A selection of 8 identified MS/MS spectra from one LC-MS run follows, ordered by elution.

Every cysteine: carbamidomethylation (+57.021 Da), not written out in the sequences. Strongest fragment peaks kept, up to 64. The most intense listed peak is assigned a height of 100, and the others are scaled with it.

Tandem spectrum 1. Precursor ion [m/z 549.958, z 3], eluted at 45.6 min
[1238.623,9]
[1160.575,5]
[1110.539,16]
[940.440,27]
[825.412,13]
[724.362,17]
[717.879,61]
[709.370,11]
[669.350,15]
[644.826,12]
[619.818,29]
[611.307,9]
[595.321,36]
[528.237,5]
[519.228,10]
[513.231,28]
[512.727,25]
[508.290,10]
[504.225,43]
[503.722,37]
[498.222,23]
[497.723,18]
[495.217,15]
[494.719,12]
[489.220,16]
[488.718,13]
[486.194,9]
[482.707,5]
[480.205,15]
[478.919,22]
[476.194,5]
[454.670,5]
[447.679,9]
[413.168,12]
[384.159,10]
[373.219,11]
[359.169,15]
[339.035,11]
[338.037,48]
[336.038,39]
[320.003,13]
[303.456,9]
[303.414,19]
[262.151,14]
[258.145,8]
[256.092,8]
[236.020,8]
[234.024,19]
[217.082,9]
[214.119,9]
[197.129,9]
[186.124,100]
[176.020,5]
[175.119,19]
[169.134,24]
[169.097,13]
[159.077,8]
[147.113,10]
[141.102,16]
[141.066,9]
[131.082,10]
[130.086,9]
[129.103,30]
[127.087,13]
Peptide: NVPVKYNRDTWQK
Conf.: 0.90
Alternative assignments: n/a
Formula: C74H114N22O21 | Calculated mass: 1646.8529 Da | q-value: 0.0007 | Source protein: Probable ribosome biogenesis protein RLP24 (Dvir\GJ23794, B4LXL1) | Protein's organism: Drosophila virilis
Peak annotations: {"y1-H2O": 129.103, "y1-NH3": 130.086, "y1": 147.113, "a2": 186.124, "b2": 214.119, "y2-NH3": 258.145, "y11+++": 478.919, "y9-NH3++": 611.307, "y9++": 619.818, "y10++": 669.350, "y11-NH3++": 709.370, "y11++": 717.879, "y8": 1110.539, "y9": 1238.623}

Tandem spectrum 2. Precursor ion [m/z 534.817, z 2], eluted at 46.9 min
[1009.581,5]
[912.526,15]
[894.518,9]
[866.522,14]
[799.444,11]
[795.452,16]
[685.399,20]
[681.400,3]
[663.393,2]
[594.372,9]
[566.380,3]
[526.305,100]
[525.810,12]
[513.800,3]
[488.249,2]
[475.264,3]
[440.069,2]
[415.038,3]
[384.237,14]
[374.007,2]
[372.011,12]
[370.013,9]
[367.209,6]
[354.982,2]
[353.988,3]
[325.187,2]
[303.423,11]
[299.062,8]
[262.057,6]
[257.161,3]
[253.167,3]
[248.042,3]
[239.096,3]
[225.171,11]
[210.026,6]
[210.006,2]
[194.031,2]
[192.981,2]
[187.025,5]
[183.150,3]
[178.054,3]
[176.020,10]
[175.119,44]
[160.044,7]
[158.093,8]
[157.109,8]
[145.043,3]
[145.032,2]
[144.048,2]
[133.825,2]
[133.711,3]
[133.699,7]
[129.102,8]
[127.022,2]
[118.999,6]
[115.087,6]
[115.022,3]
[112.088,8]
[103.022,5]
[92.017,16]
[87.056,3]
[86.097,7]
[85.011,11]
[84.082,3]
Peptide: RLNPLSNVR
Conf.: 0.99
Alternative assignments: n/a
Formula: C45H81N17O13 | Calculated mass: 1067.6200 Da | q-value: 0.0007 | Source protein: Large ribosomal subunit protein uL4 C-terminal domain-containing protein (Dvir\GJ10395, B4M6G6) | Protein's organism: Drosophila virilis
Peak annotations: {"immonium L/I": 86.097, "immonium N": 87.056, "immonium R-NH3": 112.088, "y1-H2O": 157.109, "y1-NH3": 158.093, "y1": 175.119, "b2-NH3": 253.167, "y2-NH3": 257.161, "int LNP": 325.187, "b3-NH3": 367.209, "b3": 384.237, "y4": 475.264, "precursor-H2O++": 525.810, "precursor-NH3++": 526.305, "a5": 566.380, "b5": 594.372, "b6-H2O": 663.393, "b6": 681.400, "y6": 685.399, "b7": 795.452, "y7": 799.444, "a8": 866.522, "b8": 894.518, "y8": 912.526}

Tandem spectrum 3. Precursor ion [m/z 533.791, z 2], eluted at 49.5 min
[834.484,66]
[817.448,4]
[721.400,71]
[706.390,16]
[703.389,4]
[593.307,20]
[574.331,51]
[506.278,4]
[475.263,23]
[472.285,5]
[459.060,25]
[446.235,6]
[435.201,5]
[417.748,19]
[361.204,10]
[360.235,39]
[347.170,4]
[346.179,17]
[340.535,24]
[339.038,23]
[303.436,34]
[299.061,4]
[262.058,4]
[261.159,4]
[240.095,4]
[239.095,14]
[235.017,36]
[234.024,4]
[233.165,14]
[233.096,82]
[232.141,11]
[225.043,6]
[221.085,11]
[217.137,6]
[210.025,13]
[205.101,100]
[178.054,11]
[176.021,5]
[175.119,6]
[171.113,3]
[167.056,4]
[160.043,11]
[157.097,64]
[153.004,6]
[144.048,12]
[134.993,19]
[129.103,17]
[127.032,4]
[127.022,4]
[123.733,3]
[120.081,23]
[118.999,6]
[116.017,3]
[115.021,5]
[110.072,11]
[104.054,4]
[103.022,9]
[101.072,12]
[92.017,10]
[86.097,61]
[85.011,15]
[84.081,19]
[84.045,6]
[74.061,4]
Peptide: TMLFVDGRK
Conf.: 0.99
Alternative assignments: n/a
Formula: C47H79N13O13S | Calculated mass: 1065.5641 Da | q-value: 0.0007 | Source protein: Ribosome production factor 2 homolog (Dvir\GJ22542, B4M0W7) | Protein's organism: Drosophila virilis
Peak annotations: {"a1": 74.061, "immonium K-NH3": 84.081, "immonium L/I": 86.097, "immonium M": 104.054, "immonium F": 120.081, "y1-H2O": 129.103, "a2": 205.101, "b2": 233.096, "int LF-CO": 233.165, "int LF": 261.159, "b3": 346.179, "y3": 360.235, "y6++": 361.204, "y7++": 417.748, "y4": 475.263, "y5": 574.331, "y6-H2O": 703.389, "y6": 721.400, "y7": 834.484}

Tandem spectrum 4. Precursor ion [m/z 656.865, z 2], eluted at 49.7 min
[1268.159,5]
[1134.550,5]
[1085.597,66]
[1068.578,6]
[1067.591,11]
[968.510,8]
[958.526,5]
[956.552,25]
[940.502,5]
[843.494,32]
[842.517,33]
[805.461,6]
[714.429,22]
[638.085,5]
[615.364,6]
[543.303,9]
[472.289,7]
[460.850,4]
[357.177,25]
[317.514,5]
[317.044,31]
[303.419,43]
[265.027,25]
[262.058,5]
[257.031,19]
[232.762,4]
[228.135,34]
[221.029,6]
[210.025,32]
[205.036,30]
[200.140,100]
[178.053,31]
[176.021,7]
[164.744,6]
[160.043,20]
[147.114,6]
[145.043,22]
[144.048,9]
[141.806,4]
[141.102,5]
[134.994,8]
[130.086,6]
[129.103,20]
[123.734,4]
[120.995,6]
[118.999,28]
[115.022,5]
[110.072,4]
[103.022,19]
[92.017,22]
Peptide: NIELEVRNPTK
Conf.: 0.99
Alternative assignments: n/a
Formula: C56H97N17O19 | Calculated mass: 1311.7147 Da | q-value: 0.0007 | Source protein: Ribosome biogenesis protein NOP53 (Dvir\GJ15381, B4MD84) | Protein's organism: Drosophila virilis
Peak annotations: {"y1-H2O": 129.103, "y1-NH3": 130.086, "y1": 147.114, "a2": 200.140, "b2": 228.135, "b3": 357.177, "y9++": 543.303, "y5": 615.364, "y6": 714.429, "y8": 956.552, "b8": 968.510, "y9-H2O": 1067.591, "y9-NH3": 1068.578, "y9": 1085.597}

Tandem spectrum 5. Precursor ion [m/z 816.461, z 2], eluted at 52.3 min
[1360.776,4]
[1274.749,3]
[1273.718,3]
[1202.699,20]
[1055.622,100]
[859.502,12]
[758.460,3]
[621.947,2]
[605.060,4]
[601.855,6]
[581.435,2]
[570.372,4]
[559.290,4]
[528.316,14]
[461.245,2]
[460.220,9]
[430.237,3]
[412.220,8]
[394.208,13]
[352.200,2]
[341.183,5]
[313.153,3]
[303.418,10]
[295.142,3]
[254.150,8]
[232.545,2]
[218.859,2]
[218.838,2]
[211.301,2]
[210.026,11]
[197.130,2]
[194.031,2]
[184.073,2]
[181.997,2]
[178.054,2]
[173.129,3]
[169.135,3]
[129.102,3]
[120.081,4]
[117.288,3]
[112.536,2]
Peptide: ATVSAFPVTSTPVKAR
Conf.: 0.90
Alternative assignments: n/a
Formula: C73H122N20O22 | Calculated mass: 1630.9043 Da | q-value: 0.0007
Peak annotations: {"immonium F": 120.081, "int PV-CO": 169.135, "int PV": 197.130, "b3-H2O": 254.150, "b4-H2O": 341.183, "b5-H2O": 412.220, "b5": 430.237, "y10++": 528.316, "b6-H2O": 559.290, "y5": 570.372, "y11++": 601.855, "y7": 758.460, "y8": 859.502, "y10": 1055.622, "y11": 1202.699, "y12": 1273.718, "y13": 1360.776}

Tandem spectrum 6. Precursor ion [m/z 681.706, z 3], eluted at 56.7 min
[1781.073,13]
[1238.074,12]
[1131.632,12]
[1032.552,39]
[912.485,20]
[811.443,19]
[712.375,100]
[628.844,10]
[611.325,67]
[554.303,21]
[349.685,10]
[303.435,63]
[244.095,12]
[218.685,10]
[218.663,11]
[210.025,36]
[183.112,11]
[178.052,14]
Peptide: KFNNLLSSGAVTVTGPGQPR
Conf.: 0.90
Alternative assignments: n/a
Formula: C89H147N27O28 | Calculated mass: 2042.0909 Da | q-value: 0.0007 | Source protein: C2H2-type domain-containing protein (Dvir\GJ13882, B4LHB7) | Protein's organism: Drosophila virilis
Peak annotations: {"y5": 554.303, "y6": 611.325, "y7": 712.375, "y8": 811.443, "y9": 912.485, "b10": 1032.552, "b11": 1131.632}

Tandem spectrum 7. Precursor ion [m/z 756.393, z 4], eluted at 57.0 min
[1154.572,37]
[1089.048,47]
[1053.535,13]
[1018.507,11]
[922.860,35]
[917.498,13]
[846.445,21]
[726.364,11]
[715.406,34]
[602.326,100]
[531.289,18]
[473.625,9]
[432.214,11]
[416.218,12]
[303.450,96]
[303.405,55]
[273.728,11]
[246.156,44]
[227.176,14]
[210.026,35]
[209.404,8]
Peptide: ILASEAERQEHINKASGEAAAMIAVADAR
Conf.: 0.90
Alternative assignments: n/a
Formula: C126H212N40O44S | Calculated mass: 3021.5302 Da | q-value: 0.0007 | Source protein: Band 7 domain-containing protein (Dvir\GJ21888, B4LP02) | Protein's organism: Drosophila virilis
Peak annotations: {"b2": 227.176, "y2": 246.156, "y4": 432.214, "y5": 531.289, "y6": 602.326, "y7": 715.406, "b21+++": 726.364, "y8": 846.445, "y9": 917.498, "b20++": 1053.535, "b21++": 1089.048, "b22++": 1154.572}

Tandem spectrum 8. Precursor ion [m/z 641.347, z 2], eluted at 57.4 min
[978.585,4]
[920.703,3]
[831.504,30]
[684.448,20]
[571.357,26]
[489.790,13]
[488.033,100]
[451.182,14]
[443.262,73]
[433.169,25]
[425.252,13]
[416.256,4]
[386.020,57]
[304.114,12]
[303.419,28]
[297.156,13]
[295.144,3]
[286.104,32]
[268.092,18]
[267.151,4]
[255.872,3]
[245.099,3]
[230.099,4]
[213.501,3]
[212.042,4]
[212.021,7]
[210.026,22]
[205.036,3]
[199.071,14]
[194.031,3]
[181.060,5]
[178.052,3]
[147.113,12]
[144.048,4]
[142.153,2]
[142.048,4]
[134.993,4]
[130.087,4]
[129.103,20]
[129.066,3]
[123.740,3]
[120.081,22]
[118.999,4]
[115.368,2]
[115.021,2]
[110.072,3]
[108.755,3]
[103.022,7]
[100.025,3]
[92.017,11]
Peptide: [Acetyl]-SSSFFLKPGAAK
Conf.: 0.99
Alternative assignments: n/a
Formula: C60H92N14O17 | Calculated mass: 1280.6765 Da | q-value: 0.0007 | Source protein: Uncharacterized protein (Dvir\GJ21560, B4LJT4) | Protein's organism: Drosophila virilis
Peak annotations: {"immonium F": 120.081, "int GA": 129.066, "y1-H2O": 129.103, "y1-NH3": 130.087, "y1": 147.113, "b2-H2O": 199.071, "int FF-CO": 267.151, "b3-H2O": 286.104, "int FF": 295.144, "int PGAA": 297.156, "b3": 304.114, "y8++": 416.256, "b4-H2O": 433.169, "y5": 443.262, "b4": 451.182, "y9++": 489.790, "y6": 571.357, "y7": 684.448, "y8": 831.504, "y9": 978.585}

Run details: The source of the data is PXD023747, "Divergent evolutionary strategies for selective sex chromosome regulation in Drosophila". This one is from Drosophila virilis. The peptides come from proteins digested with trypsin. Acquisition: HCD on Q Exactive HF.